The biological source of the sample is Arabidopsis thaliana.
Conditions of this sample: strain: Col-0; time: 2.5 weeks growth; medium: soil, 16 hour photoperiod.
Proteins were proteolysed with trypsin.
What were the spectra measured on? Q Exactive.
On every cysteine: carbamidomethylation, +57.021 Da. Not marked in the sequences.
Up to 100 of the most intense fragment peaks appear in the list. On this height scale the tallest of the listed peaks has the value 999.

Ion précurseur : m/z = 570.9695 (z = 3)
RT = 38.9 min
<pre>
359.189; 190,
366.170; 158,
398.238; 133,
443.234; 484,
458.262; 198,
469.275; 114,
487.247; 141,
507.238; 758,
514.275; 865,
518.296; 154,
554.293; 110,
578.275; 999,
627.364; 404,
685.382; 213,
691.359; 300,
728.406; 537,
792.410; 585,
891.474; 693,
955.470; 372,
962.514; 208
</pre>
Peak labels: 507.238 (y5+), 578.275 (y6+ +A), 691.359 (y7+ +L), 792.410 (y8+ +T), 955.470 (y9+ +Y), 359.189 (b4+), 458.262 (b5+ +V), 685.382 (b7+ +NL), 514.275 (y6-CH4SO+), 627.364 (y7-CH4SO+), 728.406 (y8-CH4SO+), 891.474 (y9-CH4SO+), 962.514 (y10-CH4SO+), 554.293 (b6-H2O+)
Likeliest peptide: STVAVNLAYTLAGM(ox)GAR, 0.99
Modified residues: oxidation on M14; Elemental formula: C73H123N21O24S; Theoretical neutral mass: 1709.8771 Da; Intensity explained: 84%; Bonds covered: 8 of 16; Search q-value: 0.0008; Neutral mass: 1709.887 Da; Order taken from the database: S1-A4, N6-L7, G13-R17